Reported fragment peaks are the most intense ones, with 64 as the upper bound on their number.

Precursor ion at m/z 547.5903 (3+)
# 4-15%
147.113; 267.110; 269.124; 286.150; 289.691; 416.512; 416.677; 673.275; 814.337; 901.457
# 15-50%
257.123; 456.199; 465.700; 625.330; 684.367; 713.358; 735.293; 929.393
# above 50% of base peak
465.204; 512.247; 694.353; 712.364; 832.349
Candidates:
- ERPEISPPSDFEHT	0.99
Modified residues: none
Molecular formula: C71H105N19O26
Calculated mass: 1639.7478 Da
Precursor mass error: +0.8 ppm
Matched intensity: 86%
Backbone bonds with an ion: 7 of 13
Organism: Homo sapiens
Peptide ends: one end was not made by the enzyme
Residues the ladder does not order: E1-R2, P3-E4, S9-E12, H13-T14
Assignments: y2 = 257.123, internal EH = 267.110, b2-NH3 = 269.124, b2 = 286.150, y7++ = 416.677, y8-H2O++ = 456.199, y8++ = 465.204, b4 = 512.247, b5 = 625.330, a6 = 684.367, b6-H2O = 694.353, b6 = 712.364, y6 = 735.293, y7-H2O = 814.337, y7 = 832.349, y8 = 929.393

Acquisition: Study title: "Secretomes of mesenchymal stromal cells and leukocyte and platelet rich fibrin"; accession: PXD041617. Organism: Homo sapiens. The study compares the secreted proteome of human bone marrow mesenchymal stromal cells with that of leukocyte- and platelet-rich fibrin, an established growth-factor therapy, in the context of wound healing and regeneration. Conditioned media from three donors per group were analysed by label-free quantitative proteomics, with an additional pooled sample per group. Experimental condition: material: L-PRF conditioned medium; extract: conditioned medium, 3 kDa ultrafiltration. Enzyme used for proteolysis: trypsin. The fragmentation method was HCD, and the measurements were made on LTQ Orbitrap Elite.